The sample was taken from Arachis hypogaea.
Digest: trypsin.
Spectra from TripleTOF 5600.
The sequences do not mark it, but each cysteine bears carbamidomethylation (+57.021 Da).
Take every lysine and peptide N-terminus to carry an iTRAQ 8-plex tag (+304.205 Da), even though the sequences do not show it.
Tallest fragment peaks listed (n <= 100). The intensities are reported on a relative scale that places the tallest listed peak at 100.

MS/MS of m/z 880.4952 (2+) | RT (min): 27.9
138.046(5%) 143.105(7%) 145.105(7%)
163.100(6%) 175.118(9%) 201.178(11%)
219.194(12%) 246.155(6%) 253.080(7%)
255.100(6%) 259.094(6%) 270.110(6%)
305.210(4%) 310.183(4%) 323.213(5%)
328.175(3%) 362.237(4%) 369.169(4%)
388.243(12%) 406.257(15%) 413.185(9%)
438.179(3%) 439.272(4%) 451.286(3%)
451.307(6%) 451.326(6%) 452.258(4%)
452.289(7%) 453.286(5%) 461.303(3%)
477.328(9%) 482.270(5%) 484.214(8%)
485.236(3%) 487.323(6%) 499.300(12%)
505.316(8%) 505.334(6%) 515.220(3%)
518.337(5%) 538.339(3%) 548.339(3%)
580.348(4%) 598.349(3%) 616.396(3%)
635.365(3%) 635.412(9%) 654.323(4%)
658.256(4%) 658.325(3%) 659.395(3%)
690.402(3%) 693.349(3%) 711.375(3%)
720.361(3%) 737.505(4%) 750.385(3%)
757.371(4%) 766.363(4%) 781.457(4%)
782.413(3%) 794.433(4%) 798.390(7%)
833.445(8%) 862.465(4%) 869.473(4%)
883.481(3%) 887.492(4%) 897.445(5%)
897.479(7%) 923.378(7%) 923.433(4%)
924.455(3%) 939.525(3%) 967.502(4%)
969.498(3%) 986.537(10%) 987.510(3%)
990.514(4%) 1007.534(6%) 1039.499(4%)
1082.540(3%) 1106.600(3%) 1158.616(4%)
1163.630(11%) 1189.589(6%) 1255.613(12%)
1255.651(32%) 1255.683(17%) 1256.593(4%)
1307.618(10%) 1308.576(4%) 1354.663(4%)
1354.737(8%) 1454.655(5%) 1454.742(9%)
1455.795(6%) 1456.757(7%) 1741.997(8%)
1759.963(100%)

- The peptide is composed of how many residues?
  Length: 15 residues.

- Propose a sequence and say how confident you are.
  TVPGDVSAMVPGGIR
Match confidence: firm, 99%
Alternative assignments: none found

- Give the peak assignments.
  y1+ (175.12); b1+ (406.26); a2+ (477.33); y5-NH3+ (482.27); b2-H2O+ (487.32); y5+ (499.30); b2+ (505.33); b4+ (659.40); y9-H2O+ (869.47); y9+ (887.49); y10+ (986.54); y12+ (1158.62); y13+ (1255.65); y14+ (1354.74); b13-H2O+ (1454.74); p+ (1759.96)

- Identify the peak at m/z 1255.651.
  The peak at m/z 1255.651 is the ion y13+, which here means the last 13 residues (PGDVSAMVPGGIR), charge 1+.

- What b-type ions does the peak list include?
  b1, b2 and b4.